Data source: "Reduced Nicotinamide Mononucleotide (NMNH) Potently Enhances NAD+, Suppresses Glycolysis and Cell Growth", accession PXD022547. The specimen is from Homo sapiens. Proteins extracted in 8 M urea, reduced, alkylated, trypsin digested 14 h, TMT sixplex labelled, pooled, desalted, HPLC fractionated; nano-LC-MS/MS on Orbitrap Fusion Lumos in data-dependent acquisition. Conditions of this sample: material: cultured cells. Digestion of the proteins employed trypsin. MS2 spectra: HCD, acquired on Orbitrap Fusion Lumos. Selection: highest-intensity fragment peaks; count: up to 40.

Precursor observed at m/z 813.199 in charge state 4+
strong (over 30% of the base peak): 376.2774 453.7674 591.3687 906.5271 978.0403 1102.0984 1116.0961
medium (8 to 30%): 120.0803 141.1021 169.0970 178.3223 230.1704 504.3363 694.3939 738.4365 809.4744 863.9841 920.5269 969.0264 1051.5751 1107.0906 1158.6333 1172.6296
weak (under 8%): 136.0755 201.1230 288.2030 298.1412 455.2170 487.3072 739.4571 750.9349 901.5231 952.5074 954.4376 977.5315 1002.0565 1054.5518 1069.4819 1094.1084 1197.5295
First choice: EVVK(tmt)TDSAATRIPELDFEIPAFSQK(tmt) 99%
Formula: C141[13C]8H239N33[15N]2O45
Monoisotopic mass: 3248.7698 Da
Share of listed intensity explained: 82%
Backbone bonds with an ion: 14 of 24
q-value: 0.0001
Taxon: Homo sapiens
Precursor neutral mass: 3248.767 Da
Order not shown by the fragments: E1-D6, S7-R11, P13-E14
Interpreted peaks: 120.0803 (immonium F); 141.1021 (PA-CO internal); 169.0970 (PA internal); 201.1230 (a2); 230.1704 (intact tag); 376.2774 (y1); 453.7674 (y6²⁺); 455.2170 (PELD internal); 487.3072 (y2-NH3); 504.3363 (y2); 591.3687 (y3); 694.3939 (b11²⁺); 738.4365 (y4); 750.9349 (b12²⁺); 809.4744 (y5); 863.9841 (b14²⁺); 901.5231 (b6); 906.5271 (y6); 920.5269 (b15²⁺); 969.0264 (b16-H2O²⁺); 978.0403 (b16²⁺); 1051.5751 (b17²⁺); 1107.0906 (b18-H2O²⁺); 1116.0961 (b18²⁺); 1172.6296 (b19²⁺)